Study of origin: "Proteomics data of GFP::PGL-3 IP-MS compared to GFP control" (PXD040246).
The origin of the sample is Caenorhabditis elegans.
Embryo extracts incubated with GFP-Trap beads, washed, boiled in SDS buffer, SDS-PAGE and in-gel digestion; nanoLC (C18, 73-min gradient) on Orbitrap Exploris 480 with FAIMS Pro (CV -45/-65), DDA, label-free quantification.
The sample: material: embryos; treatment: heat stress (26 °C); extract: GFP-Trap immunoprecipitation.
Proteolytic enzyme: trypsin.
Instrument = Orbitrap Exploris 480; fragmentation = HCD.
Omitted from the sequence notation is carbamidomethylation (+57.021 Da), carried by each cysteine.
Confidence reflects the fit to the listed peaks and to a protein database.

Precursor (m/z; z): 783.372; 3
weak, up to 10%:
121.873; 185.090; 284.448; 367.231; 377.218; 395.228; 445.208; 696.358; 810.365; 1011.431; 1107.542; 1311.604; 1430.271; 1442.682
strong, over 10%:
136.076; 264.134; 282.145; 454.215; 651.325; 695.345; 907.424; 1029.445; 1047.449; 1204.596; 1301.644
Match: KEDSPGASSSTPPSIPDTASNFR (90%)
Formula: C98H154N28O39 | Intensity explained: 84% | Bond coverage: 6 of 22 | Protein: DUF3402 domain-containing protein (farl-11, A0A1D3PCL0) | Position in protein: 463-485 | Taxon: Caenorhabditis elegans | Order taken from the database: K1-T11, S14-I15, T18-R23
Marked peaks: 185.090 = internal SP; 264.134 = internal PPS-H2O; 282.145 = internal PPS; 395.228 = internal PPSI; 445.208 = y8-H2O++; 454.215 = y8++; 651.325 = y12++; 695.345 = y6; 810.365 = y7; 907.424 = y8; 1029.445 = b11-H2O; 1047.449 = b11; 1107.542 = y10; 1204.596 = y11; 1301.644 = y12